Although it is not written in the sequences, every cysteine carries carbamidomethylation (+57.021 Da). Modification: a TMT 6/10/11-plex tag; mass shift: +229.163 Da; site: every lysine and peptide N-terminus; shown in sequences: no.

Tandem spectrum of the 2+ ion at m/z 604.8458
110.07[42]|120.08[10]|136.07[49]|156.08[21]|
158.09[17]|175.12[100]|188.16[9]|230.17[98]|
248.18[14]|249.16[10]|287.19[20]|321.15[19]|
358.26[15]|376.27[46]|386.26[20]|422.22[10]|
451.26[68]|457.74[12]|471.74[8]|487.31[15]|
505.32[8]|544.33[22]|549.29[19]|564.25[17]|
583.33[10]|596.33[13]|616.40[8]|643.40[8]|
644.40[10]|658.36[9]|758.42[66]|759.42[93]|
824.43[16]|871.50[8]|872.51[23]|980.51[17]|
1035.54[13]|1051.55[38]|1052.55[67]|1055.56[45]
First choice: GVTGVDLYR (99%)
Mass error: +0.6 ppm
Backbone bonds with an ion: 8 of 8
Protein match: Nuclear receptor corepressor 2 (Ncor2, Q9WU42)
Measured neutral mass: 1207.677 Da
Labelled peaks:
immonium Y	136.07
y1-NH3	158.09
y1	175.12
cleaved tag	230.17
b1	287.19
y2-NH3	321.15
a2	358.26
b2	386.26
y3	451.26
b3	487.31
b4	544.33
p-NH3(2+)	596.33
b5	643.40
b6	758.42
b7	871.50

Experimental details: Organisms in this study: Homo sapiens and Mus musculus. The digesting enzyme was trypsin. Fragmented by HCD.